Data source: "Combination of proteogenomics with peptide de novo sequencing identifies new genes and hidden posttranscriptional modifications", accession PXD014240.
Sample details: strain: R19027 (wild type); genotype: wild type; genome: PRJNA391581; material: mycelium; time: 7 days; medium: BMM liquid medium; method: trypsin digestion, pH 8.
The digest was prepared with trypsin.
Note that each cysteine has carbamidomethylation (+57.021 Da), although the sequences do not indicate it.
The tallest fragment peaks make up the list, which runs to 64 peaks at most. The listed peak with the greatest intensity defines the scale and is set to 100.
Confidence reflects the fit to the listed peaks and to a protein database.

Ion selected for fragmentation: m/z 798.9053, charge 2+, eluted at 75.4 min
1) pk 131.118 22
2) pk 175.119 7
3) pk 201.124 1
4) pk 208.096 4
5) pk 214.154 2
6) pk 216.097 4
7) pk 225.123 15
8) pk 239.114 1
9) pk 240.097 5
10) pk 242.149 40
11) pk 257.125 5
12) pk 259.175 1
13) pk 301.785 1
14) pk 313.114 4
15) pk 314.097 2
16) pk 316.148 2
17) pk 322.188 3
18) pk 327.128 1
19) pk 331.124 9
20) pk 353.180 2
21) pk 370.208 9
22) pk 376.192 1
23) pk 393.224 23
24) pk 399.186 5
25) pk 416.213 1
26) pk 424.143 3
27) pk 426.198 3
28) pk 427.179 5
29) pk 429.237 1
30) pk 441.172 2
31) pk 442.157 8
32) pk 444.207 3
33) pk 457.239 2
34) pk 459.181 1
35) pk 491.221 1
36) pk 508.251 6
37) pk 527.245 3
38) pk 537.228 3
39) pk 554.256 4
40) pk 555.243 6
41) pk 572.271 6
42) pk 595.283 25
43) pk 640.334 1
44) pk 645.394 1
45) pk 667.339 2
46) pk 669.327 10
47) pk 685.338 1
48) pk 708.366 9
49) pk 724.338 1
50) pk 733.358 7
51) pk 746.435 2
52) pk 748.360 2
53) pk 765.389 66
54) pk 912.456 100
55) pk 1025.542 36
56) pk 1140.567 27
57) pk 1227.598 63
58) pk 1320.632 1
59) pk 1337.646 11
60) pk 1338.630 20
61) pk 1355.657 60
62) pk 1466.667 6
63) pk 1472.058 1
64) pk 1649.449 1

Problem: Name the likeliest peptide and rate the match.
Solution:
* LQQSDIFGLSDAFR (confident, 99%)

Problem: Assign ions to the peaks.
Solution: y8 at 912.456, y7 at 765.389, y11 at 1227.598, y12 at 1355.657, b2 at 242.149, y9 at 1025.542, y10 at 1140.567, y5 at 595.283, y3 at 393.224, y12-NH3 at 1338.630, b2-NH3 at 225.123, y12-H2O at 1337.646, y12-H2O++ at 669.327, y6 at 708.366, QSD internal at 331.124, b3 at 370.208, y1 at 175.119, y13-H2O++ at 733.358, b5 at 572.271, b5-NH3 at 555.243, y4 at 508.251, QQ internal at 257.125, b5-H2O at 554.256, QSD-H2O internal at 313.114, QS internal at 216.097, QSDI internal at 444.207, y2 at 322.188, SDI internal at 316.148, a2 at 214.154, b3-NH3 at 353.180, b4 at 457.239, y7-NH3 at 748.360, b6-H2O at 667.339, QQSD internal at 459.181, LS internal at 201.124, y4-NH3 at 491.221

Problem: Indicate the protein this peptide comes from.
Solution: Fimbrin (SMACR_06170, A0A8S8ZRL9), residues 13 to 26.

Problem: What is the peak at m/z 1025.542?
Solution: That's y9 at m/z 1025.542, in other words the last 9 residues (IFGLSDAFR), charge 1+.